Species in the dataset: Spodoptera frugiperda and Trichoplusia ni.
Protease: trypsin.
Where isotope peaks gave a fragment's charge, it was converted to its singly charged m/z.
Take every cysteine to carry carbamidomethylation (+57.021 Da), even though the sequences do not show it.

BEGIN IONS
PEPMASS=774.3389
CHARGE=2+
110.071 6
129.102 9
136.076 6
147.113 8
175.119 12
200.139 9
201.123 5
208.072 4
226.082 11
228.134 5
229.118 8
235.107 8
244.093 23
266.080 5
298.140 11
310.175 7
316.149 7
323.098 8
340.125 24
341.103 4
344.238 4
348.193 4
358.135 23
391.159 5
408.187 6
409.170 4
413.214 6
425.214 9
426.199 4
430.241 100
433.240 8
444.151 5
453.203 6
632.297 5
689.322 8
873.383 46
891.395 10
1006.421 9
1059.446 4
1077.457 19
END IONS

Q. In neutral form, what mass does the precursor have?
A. Multiplying (m/z − 1.00728) by 2 gives a neutral mass of 1546.663 Da.

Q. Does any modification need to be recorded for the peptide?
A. Yes, the following: oxidation on W7.

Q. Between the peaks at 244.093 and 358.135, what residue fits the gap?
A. Here the gap is 114.042, a match for asparagine (N) with its residue mass of 114.043.

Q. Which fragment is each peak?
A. 175.12 y1+ +R | 430.24 y4+ +PAS | 632.30 y6+ +SD | 689.32 y7+ +G | 891.40 y8+ +W(+15.99) | 1006.42 y9+ +D | 1077.46 y10+ +A | 244.09 b2+ +EN | 358.14 b3+ +N | 413.21 y4-NH3+ | 873.38 y8-H2O+ | 1059.45 y10-H2O+ | 226.08 b2-H2O+ | 340.13 b3-H2O+ | 200.14 internal-NI-CO | 228.13 internal-NI

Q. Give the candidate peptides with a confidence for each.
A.
- ENNIADW(+15.99)GSDPASR (90%)

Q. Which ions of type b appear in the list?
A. b2 and b3.

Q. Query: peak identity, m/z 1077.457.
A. That's y10+ at m/z 1077.457, in other words the last 10 residues (ADWGSDPASR), charge 1+.

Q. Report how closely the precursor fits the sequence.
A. m/z (calc) = 774.3397; error = -1.0 ppm.

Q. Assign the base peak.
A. Identity of m/z 430.241: y4+ - the last 4 residues (PASR), charge 1+.